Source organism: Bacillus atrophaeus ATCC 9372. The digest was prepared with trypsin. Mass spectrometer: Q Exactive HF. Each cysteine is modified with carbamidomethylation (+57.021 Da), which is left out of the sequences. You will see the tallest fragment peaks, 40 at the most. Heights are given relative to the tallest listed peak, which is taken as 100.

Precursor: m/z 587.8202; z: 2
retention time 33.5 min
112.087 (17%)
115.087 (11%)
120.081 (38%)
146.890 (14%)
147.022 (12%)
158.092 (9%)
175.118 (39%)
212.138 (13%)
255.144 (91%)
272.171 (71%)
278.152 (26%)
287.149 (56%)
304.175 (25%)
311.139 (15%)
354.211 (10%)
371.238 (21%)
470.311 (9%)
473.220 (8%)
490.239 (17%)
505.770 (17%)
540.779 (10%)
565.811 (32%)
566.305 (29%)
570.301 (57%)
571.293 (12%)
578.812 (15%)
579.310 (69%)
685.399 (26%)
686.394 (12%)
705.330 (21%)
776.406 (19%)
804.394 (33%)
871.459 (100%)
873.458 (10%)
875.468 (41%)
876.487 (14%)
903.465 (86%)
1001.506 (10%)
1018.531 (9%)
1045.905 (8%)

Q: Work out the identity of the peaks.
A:
  175.118 y1
  272.171 y2
  371.238 y3
  470.311 y4
  685.399 y6
  871.459 y8
  304.175 b2
  490.239 b4
  705.330 b6
  804.394 b7
  903.465 b8
  158.092 y1-NH3
  255.144 y2-NH3
  354.211 y3-NH3
  505.770 y9-NH3++
  287.149 b2-NH3
  776.406 a7
  875.468 a8
  578.812 precursor-H2O++
  579.310 precursor-NH3++
  112.087 Imm-R-NH3
  120.081 Imm-F

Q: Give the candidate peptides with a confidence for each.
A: FRGENTVVPR
Match confidence: 0.99
Alternatives: none close

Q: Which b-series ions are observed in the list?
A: b2, b4, b6, b7 and b8.

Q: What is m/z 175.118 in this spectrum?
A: The peak at m/z 175.118 comes from y1, that is, the last residue (R), charge 1+.